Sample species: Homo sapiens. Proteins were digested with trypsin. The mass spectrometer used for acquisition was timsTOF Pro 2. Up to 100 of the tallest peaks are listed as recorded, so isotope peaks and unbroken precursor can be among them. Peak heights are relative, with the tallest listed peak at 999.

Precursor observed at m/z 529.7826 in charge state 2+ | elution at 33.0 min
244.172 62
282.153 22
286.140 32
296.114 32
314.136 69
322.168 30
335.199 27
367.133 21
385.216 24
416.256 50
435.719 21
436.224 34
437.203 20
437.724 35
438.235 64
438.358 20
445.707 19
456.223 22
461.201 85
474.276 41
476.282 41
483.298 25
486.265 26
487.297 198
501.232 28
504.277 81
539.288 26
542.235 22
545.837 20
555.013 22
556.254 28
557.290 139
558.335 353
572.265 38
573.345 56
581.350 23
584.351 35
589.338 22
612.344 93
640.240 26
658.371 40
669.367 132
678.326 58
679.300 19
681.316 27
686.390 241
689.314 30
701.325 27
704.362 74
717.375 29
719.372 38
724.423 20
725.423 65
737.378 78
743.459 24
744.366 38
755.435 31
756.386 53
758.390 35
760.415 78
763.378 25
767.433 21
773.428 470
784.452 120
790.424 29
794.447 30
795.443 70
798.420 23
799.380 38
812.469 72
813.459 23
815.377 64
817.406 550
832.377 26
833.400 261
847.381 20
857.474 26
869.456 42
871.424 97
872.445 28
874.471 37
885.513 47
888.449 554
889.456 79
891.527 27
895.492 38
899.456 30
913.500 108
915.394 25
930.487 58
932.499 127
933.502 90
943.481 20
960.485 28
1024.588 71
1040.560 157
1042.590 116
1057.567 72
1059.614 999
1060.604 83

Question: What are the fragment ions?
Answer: 416.256 y3 | 487.297 y4 | 558.335 y5 | 686.390 y6 | 773.428 y7 | 888.449 y8 | 286.140 b3 | 501.232 b5 | 572.265 b6 | 669.367 y6-NH3 | 756.386 y7-NH3 | 871.424 y8-NH3 | 435.719 y8-H2O++ | 436.224 y8-NH3++ | 889.456 y8 13C

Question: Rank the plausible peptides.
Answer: GLDSQAAQLR
Match confidence: 0.99
Other possibilities: n/a

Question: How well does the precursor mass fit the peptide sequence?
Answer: The m/z calculates to 529.7831, so the error is -0.9 ppm.

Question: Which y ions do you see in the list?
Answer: y3, y4, y5, y6, y7 and y8.